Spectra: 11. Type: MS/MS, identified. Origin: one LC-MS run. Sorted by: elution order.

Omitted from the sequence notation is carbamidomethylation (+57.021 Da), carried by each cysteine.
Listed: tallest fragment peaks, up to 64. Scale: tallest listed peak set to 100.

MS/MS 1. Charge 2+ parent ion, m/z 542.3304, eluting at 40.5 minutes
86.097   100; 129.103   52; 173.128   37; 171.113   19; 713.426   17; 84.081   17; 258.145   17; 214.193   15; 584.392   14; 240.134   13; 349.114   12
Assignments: y(5)+ (584.39); y(6)+ (713.43); b(2)+ (171.11); b(3)+ (258.15); y(1)-H2O+ (129.10); b(3)-H2O+ (240.13); imm K-NH3 (84.08); imm L/I (86.10)
Best candidate: LGSIELRPAK (confidence 90%)
Bond coverage: 4 of 9
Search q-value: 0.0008

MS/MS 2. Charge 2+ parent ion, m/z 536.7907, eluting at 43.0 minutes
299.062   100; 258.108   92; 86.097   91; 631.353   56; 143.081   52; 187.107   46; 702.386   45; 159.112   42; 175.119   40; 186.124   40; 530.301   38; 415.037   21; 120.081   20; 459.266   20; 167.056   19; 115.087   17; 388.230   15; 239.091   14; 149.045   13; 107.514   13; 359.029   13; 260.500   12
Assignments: y(1)+ (175.12); y(4)+ (388.23); y(5)+ (459.27); y(6)+ (530.30); y(7)+ (631.35); y(8)+ (702.39); b(2)+ (143.08); b(3)+ (258.11); a(2)+ (115.09); imm L/I (86.10)
Best candidate: AADLATAAAAAR (confidence 99%)
Bond coverage: 8 of 11
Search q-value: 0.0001

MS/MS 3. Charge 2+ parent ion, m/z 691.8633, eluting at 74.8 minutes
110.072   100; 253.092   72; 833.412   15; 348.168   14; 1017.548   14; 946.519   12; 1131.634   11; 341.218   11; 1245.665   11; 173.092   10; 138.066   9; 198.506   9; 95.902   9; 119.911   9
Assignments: y(8)+ (833.41); y(9)+ (946.52); y(10)+ (1017.55); y(12)+ (1245.67); b(2)+ (253.09); b(3)-H2O+ (348.17); imm H (110.07)
Best candidate: HDIALTLGSGWGR (confidence 90%)
Bond coverage: 5 of 12
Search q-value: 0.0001

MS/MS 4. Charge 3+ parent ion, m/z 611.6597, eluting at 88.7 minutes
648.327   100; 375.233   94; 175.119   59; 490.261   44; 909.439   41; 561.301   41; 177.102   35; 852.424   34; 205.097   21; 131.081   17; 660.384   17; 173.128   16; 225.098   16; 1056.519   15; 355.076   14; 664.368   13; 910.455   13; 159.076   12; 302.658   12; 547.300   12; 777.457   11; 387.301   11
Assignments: y(1)+ (175.12); y(3)+ (375.23); y(4)+ (490.26); y(5)+ (561.30); y(6)+ (648.33); y(8)+ (852.42); y(9)+ (909.44); y(10)+ (1056.52); b(8)+ (777.46); b(7)-H2O+ (660.38); internal SA-CO (131.08); internal SA (159.08); internal FG-CO (177.10); internal FG (205.10); internal HS (225.10)
Best candidate: IGAIHSVVFGGFSADSLR (confidence 90%)
Bond coverage: 8 of 17
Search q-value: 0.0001

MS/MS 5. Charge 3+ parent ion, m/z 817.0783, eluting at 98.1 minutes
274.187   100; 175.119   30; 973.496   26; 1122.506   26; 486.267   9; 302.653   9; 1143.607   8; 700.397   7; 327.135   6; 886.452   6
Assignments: y(1)+ (175.12); y(2)+ (274.19); y(4)+ (486.27); y(6)+ (700.40); y(9)+ (973.50); y(11)+ (1143.61); b(11)+ (1122.51)
Best candidate: GIELHEADDAALAGISADLTPDVR (confidence 90%)
Bond coverage: 7 of 23
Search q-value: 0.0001

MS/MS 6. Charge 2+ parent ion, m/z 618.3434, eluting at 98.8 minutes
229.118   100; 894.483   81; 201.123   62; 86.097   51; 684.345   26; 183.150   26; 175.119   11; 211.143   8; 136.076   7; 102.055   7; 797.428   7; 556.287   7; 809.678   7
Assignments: y(1)+ (175.12); y(4)+ (556.29); y(5)+ (684.35); y(6)+ (797.43); y(7)+ (894.48); b(2)+ (229.12); a(2)+ (201.12); internal IP-CO (183.15); internal IP (211.14); imm L/I (86.10); imm E (102.06); imm Y (136.08)
Best candidate: VEIPLQAYFR (confidence 99%)
Bond coverage: 6 of 9
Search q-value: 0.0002

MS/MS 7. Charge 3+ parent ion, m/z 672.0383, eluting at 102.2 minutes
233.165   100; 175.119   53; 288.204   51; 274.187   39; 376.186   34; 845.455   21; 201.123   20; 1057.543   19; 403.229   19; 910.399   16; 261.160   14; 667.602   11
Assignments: y(1)+ (175.12); y(2)+ (274.19); y(3)+ (403.23); y(9)+ (1057.54); b(2)+ (261.16); b(3)+ (376.19); a(2)+ (233.17); internal TV (201.12)
Best candidate: FLDLAQRLPELTVDEVR (confidence 90%)
Bond coverage: 6 of 16
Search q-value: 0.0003

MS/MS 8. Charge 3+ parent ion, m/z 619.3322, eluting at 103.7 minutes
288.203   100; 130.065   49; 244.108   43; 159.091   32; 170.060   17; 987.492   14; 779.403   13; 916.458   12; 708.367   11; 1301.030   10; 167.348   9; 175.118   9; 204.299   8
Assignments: y(1)+ (175.12); y(2)+ (288.20); y(6)+ (708.37); y(7)+ (779.40); y(8)+ (916.46); y(9)+ (987.49); b(2)+ (244.11); imm W (159.09)
Best candidate: WGILATGGIAHAFASDLR (confidence 90%)
Bond coverage: 7 of 17
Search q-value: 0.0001

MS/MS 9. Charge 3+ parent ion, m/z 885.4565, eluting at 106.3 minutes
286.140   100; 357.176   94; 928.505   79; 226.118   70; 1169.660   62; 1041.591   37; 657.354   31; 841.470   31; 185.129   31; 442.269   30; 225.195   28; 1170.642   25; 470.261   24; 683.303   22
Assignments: y(5)+ (657.35); y(7)+ (841.47); y(8)+ (928.51); y(9)+ (1041.59); y(10)+ (1169.66); b(2)+ (185.13); b(4)+ (357.18); b(5)+ (470.26); a(5)+ (442.27); internal PQ (226.12); internal LDG (286.14)
Best candidate: ALDGIVTDPQSSDSVQLSALMHLTR (confidence 90%)
Bond coverage: 8 of 24
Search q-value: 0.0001

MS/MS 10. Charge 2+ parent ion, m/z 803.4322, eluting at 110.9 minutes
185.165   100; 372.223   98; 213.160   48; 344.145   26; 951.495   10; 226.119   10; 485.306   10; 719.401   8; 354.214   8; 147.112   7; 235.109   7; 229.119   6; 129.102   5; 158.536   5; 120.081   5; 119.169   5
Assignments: y(1)+ (147.11); y(4)+ (372.22); y(5)+ (485.31); y(7)+ (719.40); y(9)+ (951.50); b(2)+ (213.16); y(1)-H2O+ (129.10); y(4)-H2O+ (354.21); a(2)+ (185.17); internal PGA (226.12); internal LD (229.12); internal LDD (344.15); imm F (120.08)
Best candidate: VILDDVTMSFLPGAK (confidence 90%)
Bond coverage: 6 of 14
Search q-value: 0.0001

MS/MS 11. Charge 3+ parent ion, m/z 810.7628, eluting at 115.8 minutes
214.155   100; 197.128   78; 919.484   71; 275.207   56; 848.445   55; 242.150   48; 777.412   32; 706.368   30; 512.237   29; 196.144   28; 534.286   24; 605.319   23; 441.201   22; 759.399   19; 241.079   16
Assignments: y(2)+ (275.21); y(5)+ (534.29); y(6)+ (605.32); y(7)+ (706.37); y(8)+ (777.41); y(9)+ (848.45); y(10)+ (919.48); b(2)+ (242.15); y(8)-H2O+ (759.40); b(4)-NH3+ (441.20); b(5)-NH3+ (512.24); a(2)+ (214.16)
Best candidate: QLTDAIEKLEQELAAATASGDKK (confidence 90%)
Bond coverage: 8 of 22
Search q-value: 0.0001

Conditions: Derived from Microbacterium sp. LEw-1055. The sample: strain: Viu22. Proteins were cut into peptides with trypsin. The mass spectrometer used for acquisition was Q Exactive HF.